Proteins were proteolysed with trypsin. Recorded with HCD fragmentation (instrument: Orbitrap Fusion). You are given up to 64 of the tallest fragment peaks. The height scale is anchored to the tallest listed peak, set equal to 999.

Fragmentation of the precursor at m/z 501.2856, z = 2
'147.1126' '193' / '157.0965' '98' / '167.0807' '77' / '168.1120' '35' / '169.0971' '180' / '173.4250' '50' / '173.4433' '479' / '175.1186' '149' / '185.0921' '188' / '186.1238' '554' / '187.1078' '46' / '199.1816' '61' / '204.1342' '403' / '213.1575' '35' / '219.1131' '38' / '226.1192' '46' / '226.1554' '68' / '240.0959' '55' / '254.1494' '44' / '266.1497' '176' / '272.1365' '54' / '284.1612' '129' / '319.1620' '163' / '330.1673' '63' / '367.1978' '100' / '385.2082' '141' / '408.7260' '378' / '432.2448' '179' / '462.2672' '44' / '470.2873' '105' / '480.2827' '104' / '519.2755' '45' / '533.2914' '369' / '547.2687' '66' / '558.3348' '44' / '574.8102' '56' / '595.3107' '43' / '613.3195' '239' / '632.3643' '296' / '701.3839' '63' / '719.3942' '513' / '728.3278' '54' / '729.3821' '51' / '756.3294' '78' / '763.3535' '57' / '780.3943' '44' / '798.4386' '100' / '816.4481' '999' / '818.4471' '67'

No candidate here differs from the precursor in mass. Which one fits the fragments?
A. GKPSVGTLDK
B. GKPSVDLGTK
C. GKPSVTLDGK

C. Ion matches (b and y): 7 for A, 7 for B and 11 for C.

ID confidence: very high
Peaks accounted for:
- y1, 147.11
- int PS-CO, 157.10
- int PS-H2O, 167.08
- b2-H2O, 168.11
- b2-NH3, 169.10
- int PS, 185.09
- b2, 186.12
- y2-NH3, 187.11
- y2, 204.13
- int KP, 226.16
- b3-NH3, 266.15
- int PSV, 284.16
- y3, 319.16
- int TLD, 330.17
- int PSVT, 385.21
- y8^2, 408.73
- y4, 432.24
- y5, 533.29
- int PSVTLD, 613.32
- y6, 632.36
- y7-H2O, 701.38
- y7, 719.39
- b8, 798.44
- y8, 816.45